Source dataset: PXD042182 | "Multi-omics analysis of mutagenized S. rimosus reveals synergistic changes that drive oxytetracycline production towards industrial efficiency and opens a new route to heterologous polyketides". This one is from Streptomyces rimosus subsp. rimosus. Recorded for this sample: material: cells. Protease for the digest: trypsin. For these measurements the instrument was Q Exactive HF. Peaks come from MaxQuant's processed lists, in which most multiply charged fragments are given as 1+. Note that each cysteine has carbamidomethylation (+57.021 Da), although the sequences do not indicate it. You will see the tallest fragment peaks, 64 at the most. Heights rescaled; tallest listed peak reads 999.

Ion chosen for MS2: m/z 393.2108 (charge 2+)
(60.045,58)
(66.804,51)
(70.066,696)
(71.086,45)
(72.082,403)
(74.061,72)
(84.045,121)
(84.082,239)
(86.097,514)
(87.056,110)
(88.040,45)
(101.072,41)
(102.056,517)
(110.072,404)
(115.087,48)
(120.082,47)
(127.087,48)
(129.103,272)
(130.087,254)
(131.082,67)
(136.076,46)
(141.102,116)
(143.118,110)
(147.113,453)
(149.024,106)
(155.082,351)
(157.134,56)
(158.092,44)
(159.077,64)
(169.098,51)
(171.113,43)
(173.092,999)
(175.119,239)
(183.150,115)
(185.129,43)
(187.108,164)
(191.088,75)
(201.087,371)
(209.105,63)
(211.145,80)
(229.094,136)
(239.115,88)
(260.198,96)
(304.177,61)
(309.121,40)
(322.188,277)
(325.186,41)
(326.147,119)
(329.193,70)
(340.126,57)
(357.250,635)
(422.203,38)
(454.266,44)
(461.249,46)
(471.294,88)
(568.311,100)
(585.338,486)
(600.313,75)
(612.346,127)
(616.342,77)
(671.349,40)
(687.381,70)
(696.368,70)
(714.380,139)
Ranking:
#1 AENNPLK, 99%
Molecular formula: C33H56N10O12
Theoretical neutral mass: 784.4079 Da
Mass error: -1.1 ppm
Cleavages seen: 6 of 6
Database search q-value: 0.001
Source protein: Large ribosomal subunit protein uL15 (rplO, A0ABY3Z4L2)
Protein positions: 2-8
Precursor neutral mass: 784.407 Da
Matched peaks:
* 147.113 = y(1)
* 260.198 = y(2)
* 357.250 = y(3)
* 471.294 = y(4)
* 585.338 = y(5)
* 714.380 = y(6)
* 201.087 = b(2)
* 129.103 = y(1)-H2O
* 130.087 = y(1)-NH3
* 454.266 = y(4)-NH3
* 568.311 = y(5)-NH3
* 696.368 = y(6)-H2O
* 173.092 = a(2)
* 183.150 = internal PL-CO
* 211.145 = internal PL
* 229.094 = internal NN
* 325.186 = internal NPL
* 326.147 = internal NNP
* 70.066 = immonium P
* 84.045 = immonium E-H2O
* 84.082 = immonium K-NH3
* 86.097 = immonium L/I
* 87.056 = immonium N
* 102.056 = immonium E